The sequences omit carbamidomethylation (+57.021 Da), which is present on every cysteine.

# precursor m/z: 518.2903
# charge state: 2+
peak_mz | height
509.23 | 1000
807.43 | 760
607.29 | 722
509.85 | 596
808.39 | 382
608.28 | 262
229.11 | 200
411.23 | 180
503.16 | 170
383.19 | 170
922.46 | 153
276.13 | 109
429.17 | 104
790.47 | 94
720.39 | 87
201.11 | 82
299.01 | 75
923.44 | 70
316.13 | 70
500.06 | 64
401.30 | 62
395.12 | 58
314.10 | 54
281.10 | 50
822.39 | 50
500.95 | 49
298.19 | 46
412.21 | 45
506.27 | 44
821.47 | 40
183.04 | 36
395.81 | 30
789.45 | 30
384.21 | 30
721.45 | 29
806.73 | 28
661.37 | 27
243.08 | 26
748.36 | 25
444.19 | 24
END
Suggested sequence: IDSLPYSIK
Assignment confidence: confident, 99%
Molecular formula: C48H78N10O15
Error: +1.2 ppm
Intensity explained: 72%
From protein: Aconitate hydratase (KP509_20G029300, A0A8T2SEQ8)
Location: 125-133
Protein's organism: Ceratopteris richardii
Observed mass: 1034.566 Da
Stretches of unproven order: P5-K9
Identified fragments: 509.23 precursor-18^2+; 807.43 y7; 607.29 y5; 808.39 y7 isotope; 608.28 y5 isotope; 229.11 b2; 411.23 b4-18; 922.46 y8; 429.17 b4; 790.47 y7-17; 720.39 y6; 201.11 a2; 923.44 y8 isotope; 316.13 b3; 401.30 a4; 298.19 b3-18; 789.45 y7-18; 721.45 y6 isotope; 661.37 a6; 243.08 y2-17; 748.36 a7

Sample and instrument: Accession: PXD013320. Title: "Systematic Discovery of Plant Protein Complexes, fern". In terms of species, the sample is from Ceratopteris richardii. Sample details: run type: fraction series; material: frond extract; extract: native extract, size exclusion chromatography. Digested with trypsin. Instrument of acquisition: Orbitrap Fusion. Expect fragment mass errors of up to 0.5 m/z.